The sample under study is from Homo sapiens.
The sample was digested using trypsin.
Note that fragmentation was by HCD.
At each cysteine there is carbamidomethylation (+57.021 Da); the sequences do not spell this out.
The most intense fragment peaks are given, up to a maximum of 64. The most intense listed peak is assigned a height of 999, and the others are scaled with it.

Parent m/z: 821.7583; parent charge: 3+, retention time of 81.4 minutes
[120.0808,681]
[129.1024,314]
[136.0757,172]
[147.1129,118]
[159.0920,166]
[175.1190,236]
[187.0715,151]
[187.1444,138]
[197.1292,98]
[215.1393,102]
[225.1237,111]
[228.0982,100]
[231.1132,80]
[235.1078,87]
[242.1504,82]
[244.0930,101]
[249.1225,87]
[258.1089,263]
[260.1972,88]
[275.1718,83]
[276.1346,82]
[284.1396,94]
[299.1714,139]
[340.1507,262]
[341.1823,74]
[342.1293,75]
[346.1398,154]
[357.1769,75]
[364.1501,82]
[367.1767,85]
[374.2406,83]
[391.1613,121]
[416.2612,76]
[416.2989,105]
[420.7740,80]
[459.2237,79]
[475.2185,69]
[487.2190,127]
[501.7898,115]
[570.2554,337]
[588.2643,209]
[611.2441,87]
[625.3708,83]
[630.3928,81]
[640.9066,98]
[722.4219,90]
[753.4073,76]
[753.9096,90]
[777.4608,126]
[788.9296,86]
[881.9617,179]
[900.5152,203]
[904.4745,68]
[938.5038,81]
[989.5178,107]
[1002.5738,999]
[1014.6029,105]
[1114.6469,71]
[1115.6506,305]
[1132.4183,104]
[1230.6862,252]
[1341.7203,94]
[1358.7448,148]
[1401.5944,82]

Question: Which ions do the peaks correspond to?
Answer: immonium F (120.0808); y1 (175.1190); GE internal (187.0715); TI-CO internal (187.1444); a2 (197.1292); TI internal (215.1393); b2 (225.1237); FT-H2O internal (231.1132); QD internal (244.0930); FT internal (249.1225); GEA internal (258.1089); FQ internal (276.1346); b3 (340.1507); DFT-H2O internal (346.1398); QDL internal (357.1769); DFT internal (364.1501); FQD internal (391.1613); y3 (416.2989); a4 (459.2237); b4 (487.2190); y8(2+) (501.7898); b5-H2O (570.2554); b5 (588.2643); y5 (630.3928); y12(2+) (753.4073); y12(2+) isotope (753.9096); y6 (777.4608); y13(2+) (788.9296); y15(2+) (881.9617); y16(2+) (938.5038); y8 (1002.5738); y9 (1115.6506); y10 (1230.6862); y11-NH3 (1341.7203); y11 (1358.7448)

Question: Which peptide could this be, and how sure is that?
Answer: (pyro)-QLDFTIGEAFQDLPQFVDKIR (near certain, 99%)